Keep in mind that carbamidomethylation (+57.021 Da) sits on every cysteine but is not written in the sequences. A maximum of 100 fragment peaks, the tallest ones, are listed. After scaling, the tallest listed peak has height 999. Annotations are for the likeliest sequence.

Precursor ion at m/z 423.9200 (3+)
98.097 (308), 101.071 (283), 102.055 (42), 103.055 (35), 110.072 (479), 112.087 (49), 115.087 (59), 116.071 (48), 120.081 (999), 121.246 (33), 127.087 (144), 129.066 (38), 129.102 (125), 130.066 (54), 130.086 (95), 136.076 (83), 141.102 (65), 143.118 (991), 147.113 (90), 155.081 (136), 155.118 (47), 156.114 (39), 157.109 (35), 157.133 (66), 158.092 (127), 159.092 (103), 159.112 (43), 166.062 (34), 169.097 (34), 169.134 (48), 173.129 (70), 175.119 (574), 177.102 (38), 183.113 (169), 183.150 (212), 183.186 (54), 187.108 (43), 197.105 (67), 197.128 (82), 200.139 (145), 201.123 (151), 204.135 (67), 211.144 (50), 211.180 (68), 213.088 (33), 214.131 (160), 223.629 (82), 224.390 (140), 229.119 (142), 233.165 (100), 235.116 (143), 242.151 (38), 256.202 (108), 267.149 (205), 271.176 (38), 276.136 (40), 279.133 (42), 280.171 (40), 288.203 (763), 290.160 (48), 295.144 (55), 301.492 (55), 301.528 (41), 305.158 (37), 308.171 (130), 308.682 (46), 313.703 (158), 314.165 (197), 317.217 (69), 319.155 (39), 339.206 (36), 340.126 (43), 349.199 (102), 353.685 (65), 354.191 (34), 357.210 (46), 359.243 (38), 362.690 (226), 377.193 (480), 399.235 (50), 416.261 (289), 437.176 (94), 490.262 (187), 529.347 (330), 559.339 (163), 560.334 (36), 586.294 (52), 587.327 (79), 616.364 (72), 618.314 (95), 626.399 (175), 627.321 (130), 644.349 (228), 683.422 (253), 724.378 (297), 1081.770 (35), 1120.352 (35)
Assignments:
175.119: y1
288.203: y2
416.261: y3
529.347: y4
626.399: y5
313.703: y5^2
683.422: y6
214.131: b2
377.193: b3
587.327: b5
644.349: b6
157.109: y1-H2O
158.092: y1-NH3
271.176: y2-NH3
399.235: y3-NH3
197.105: b2-NH3
627.321: b6-NH3
314.165: b6-NH3^2
724.378: b7-NH3
362.690: b7-NH3^2
349.199: a3
559.339: a5
339.206: internal-PLQ
101.071: Q immonium
112.087: R-NH3 immonium
136.076: Y immonium
Sequence: GRYPLGPLQLR (high)
Mods: none | Molecular formula: C58H96N18O14 | Precursor mass error: +2.2 ppm | Intensity explained: 41% | Neutral mass: 1268.738 Da

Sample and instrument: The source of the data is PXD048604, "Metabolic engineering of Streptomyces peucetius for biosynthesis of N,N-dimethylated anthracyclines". The sample was sourced from Streptomyces peucetius subsp. caesius. The sample was digested using trypsin. Instrument = Q Exactive HF; fragmentation = HCD.